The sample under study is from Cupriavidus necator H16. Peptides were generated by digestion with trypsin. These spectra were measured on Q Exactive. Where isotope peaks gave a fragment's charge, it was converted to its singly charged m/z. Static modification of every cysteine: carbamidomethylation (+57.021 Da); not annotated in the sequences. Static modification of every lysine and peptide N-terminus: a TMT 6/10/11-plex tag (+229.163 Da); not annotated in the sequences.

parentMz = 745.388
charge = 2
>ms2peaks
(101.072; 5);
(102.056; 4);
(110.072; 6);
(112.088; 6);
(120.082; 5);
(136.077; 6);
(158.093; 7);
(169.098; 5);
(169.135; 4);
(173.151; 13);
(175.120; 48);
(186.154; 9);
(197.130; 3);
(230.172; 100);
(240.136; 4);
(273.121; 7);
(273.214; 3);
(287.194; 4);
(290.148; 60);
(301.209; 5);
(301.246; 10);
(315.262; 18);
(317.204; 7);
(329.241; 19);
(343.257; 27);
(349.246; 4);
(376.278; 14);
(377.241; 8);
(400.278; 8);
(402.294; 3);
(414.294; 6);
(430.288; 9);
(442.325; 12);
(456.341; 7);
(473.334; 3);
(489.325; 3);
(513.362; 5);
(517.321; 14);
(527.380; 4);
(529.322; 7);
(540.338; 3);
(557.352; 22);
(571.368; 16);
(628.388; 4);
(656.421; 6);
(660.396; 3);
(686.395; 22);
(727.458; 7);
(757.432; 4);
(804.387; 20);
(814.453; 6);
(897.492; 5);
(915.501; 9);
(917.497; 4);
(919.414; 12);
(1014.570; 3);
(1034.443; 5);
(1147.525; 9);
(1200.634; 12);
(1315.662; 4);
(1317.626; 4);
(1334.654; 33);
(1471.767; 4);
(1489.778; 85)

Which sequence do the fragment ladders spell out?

The precursor has m/z 745.388 and charge 2+, which gives a neutral mass of 1488.761 Da.

Starting from water plus a proton (19.018), the y series reads from the C-terminus:
y1 175.120: +156.102 = R
y2 290.148: +115.028 = D
y? 804.387: +514.239 = a gap (residues unknown)
y? 919.414: +115.027 = D
y? 1034.443: +115.029 = D
y? 1147.525: +113.082 = L/I
Last y ion to MH+: 342.24 = L/I with the terminal +229.16

Here is the b series, read from the N-terminus and starting from a proton (1.007):
b1 343.257: +342.250 = L/I with the terminal +229.16
b2 456.341: +113.084 = L/I
b3 571.368: +115.027 = D
b4 686.395: +115.027 = D
b5 757.432: +71.037 = A
b6 814.453: +57.021 = G
b7 915.501: +101.048 = T
b8 1014.570: +99.069 = V
b? 1200.634: +186.064 = a gap (could be W, or A + D, or E + G, in either order)
b? 1315.662: +115.028 = D
Mass difference, last b ion to MH+ minus H2O: 156.10 = R

Combined: LLDDAGTV<186.064>DR. These steps give only the mass of each gap. L stands for leucine or isoleucine, which have the same mass.

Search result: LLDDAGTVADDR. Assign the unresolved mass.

The gap of 186.064 is AD, calculated 186.064.
The peptide's calculated mass is 1488.762 Da.

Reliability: 0.99
Fragment ions:
* 112.088 = R-NH3 immonium
* 158.093 = y_1-NH3+
* 175.120 = y_1+
* 230.172 = whole tag
* 273.121 = y_2-NH3+
* 290.148 = y_2+
* 315.262 = a_1+
* 343.257 = b_1+
* 456.341 = b_2+
* 571.368 = b_3+
* 686.395 = b_4+
* 757.432 = b_5+
* 804.387 = y_8+
* 814.453 = b_6+
* 897.492 = b_7-H2O+
* 915.501 = b_7+
* 919.414 = y_9+
* 1014.570 = b_8+
* 1034.443 = y_10+
* 1147.525 = y_11+
* 1200.634 = b_10+
* 1315.662 = b_11+
* 1489.778 = precursor+